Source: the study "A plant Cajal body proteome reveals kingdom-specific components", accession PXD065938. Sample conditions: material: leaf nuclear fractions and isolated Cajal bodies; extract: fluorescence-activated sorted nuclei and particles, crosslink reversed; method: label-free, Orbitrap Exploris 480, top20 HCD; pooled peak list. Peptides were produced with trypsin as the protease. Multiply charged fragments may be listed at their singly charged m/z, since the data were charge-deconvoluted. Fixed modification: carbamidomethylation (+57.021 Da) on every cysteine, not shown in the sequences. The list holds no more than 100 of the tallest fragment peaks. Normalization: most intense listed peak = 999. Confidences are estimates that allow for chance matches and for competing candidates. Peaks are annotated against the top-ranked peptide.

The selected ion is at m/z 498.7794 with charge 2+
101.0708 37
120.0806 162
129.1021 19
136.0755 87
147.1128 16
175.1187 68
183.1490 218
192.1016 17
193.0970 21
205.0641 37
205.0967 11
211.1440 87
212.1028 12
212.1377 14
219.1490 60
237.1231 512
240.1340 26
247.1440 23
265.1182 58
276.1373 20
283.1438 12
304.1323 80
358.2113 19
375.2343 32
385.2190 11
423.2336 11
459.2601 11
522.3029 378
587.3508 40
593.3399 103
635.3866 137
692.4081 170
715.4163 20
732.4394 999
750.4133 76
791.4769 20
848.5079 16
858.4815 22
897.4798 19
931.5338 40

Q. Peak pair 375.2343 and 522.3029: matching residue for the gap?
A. With a residue mass of 147.0684, phenylalanine (F) matches the gap of 147.0686.

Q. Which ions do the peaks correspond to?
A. 175.12 is y1 +R, 375.23 is y3 +TV, 522.30 is y4 +F, 635.39 is y5 +I, 732.44 is y6 +P, 265.12 is b2 +TY, 358.21 is y3-NH3, 715.42 is y6-NH3, 237.12 is a2, 183.15 is internal-PI-CO, 211.14 is internal-PI, 459.26 is internal-PIFT, 120.08 is imm(F), 136.08 is imm(Y)

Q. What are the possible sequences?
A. TYPIFTVR [near certain]